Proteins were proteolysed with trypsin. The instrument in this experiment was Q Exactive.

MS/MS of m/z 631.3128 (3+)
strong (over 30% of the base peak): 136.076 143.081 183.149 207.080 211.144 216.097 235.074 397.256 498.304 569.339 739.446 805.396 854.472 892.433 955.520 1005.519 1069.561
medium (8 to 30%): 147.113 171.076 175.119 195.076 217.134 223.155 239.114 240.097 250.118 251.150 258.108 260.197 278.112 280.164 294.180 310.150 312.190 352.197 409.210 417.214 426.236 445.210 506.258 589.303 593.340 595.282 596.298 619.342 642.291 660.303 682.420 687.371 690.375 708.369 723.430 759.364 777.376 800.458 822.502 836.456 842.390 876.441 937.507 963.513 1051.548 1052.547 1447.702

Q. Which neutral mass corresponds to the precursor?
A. The neutral mass is 1890.917 Da, from (m/z − 1.00728) × 3.

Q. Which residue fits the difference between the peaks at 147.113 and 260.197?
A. The distance between the peaks is 113.084, which fits the residue mass of leucine or isoleucine (L/I), 113.084.

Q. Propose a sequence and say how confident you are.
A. M(ox)SPITNYNTN(deam)GLATHLK
Chance of being right: 0.99
Other contenders: none in contention

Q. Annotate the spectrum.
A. 854.472 y8; 739.446 y7; 136.076 imm. Y; 183.149 PI-28 internal; 207.080 a2; 569.339 y5; 955.520 y9; 397.256 y3; 498.304 y4; 235.074 b2; 1069.561 y10; 216.097 TN internal; 211.144 PI internal; 1052.547 y10-18 13C; 426.236 PITN internal; 682.420 y6; 251.150 HL internal; 1051.548 y10-18; 260.197 y2; 312.190 PIT internal; 660.303 b6; 278.112 NY internal; 642.291 b6-18; 250.118 NY-28 internal; 310.150 ATH internal; 294.180 PIT-18 internal; 445.210 b4; 171.076 b2-64; 147.113 y1; 836.456 y8-18; 239.114 TH internal; 417.214 a4; 223.155 HL-28 internal; 759.364 b7-64; 937.507 y9-18; 352.197 THL internal

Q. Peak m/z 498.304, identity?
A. m/z 498.304: y4, the last 4 residues (THLK), charge 1+.